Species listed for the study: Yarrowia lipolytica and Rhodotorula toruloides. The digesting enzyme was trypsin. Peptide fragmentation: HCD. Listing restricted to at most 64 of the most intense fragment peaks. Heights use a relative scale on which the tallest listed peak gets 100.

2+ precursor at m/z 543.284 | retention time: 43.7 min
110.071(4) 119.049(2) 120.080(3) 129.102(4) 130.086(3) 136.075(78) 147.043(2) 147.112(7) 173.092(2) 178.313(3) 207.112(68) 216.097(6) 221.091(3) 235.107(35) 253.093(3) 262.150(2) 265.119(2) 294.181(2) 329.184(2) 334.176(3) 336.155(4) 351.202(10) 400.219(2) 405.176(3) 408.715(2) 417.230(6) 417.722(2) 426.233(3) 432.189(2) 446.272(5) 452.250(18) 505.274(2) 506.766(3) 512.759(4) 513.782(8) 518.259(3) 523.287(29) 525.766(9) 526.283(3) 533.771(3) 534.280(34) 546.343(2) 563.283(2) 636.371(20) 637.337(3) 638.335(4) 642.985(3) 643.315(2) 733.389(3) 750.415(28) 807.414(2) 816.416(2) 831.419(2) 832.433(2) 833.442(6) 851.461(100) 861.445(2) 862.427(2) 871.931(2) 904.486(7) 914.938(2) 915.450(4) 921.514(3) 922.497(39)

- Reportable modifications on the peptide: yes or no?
  Modifications to report: none.

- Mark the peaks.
  147.112 -> y1 +K, 294.181 -> y2 +F, 351.202 -> y3 +G, 452.250 -> y4 +T, 523.287 -> y5 +A, 262.150 -> y5++, 636.371 -> y6 +L, 750.415 -> y7 +N, 851.461 -> y8 +T, 426.233 -> y8++, 922.497 -> y9 +A, 235.107 -> b2 +YA, 336.155 -> b3 +T, 563.283 -> b5 +NL, 129.102 -> y1-H2O, 130.086 -> y1-NH3, 334.176 -> y3-NH3, 505.274 -> y5-H2O, 733.389 -> y7-NH3, 417.230 -> y8-H2O++, 417.722 -> y8-NH3++, 904.486 -> y9-H2O, 432.189 -> b4-H2O, 207.112 -> a2, 534.280 -> parent-H2O++, 173.092 -> internal AT, 216.097 -> internal TN, 329.184 -> internal TNL, 400.219 -> internal ATNL, 120.080 -> Imm-F, 136.075 -> Imm-Y

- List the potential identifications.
  1) YATNLATGFK (confidence 0.99)

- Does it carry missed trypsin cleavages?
  No, none.